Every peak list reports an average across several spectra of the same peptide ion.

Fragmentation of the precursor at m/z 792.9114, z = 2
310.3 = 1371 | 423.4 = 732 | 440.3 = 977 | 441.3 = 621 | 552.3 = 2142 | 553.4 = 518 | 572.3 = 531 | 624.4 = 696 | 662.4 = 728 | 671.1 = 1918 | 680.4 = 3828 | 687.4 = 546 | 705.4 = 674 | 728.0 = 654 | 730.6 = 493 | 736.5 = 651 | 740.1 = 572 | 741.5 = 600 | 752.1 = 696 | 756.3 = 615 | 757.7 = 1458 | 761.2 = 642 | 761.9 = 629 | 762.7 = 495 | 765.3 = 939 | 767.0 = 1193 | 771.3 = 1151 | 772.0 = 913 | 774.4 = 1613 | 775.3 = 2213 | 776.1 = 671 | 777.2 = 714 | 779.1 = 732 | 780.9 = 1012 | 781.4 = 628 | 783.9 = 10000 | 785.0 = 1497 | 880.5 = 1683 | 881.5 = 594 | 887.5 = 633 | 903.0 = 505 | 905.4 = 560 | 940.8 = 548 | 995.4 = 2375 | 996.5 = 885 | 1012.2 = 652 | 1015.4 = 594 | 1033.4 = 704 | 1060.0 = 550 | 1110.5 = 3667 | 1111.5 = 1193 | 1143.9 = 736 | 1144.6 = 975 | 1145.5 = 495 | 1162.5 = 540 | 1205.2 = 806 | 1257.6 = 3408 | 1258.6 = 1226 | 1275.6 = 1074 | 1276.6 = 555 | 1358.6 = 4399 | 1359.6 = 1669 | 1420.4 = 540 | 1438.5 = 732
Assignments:
  423.4 y(3)
  552.3 y(4)
  680.4 y(5)
  880.5 y(7)
  995.4 y(8)
  1110.5 y(9)
  1257.6 y(10)
  1358.6 y(11)
  736.5 y(12)++
  705.4 b(6)
  905.4 b(8)
  1033.4 b(9)
  1162.5 b(10)
  1275.6 b(11)
  662.4 y(5)-H2O
  572.3 b(5)-H2O
  687.4 b(6)-H2O
  774.4 b(7)-H2O
  887.5 b(8)-H2O
  1144.6 b(10)-H2O
  310.3 b(3)-H2O or y(2)
  783.9 prec-H2O++
  553.4 y(4) isotope
  881.5 y(7) isotope
  996.5 y(8) isotope
  1111.5 y(9) isotope
  1276.6 b(11) isotope
  1359.6 y(11) isotope
Candidates:
- ILTFDDSLQEIYK [0.99]
Explained intensity: 62%; Bonds covered: 10 of 12

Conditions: Species of origin: Schizosaccharomyces pombe. Which fragmentation method? CID. Fragment tolerance: 0.5 m/z.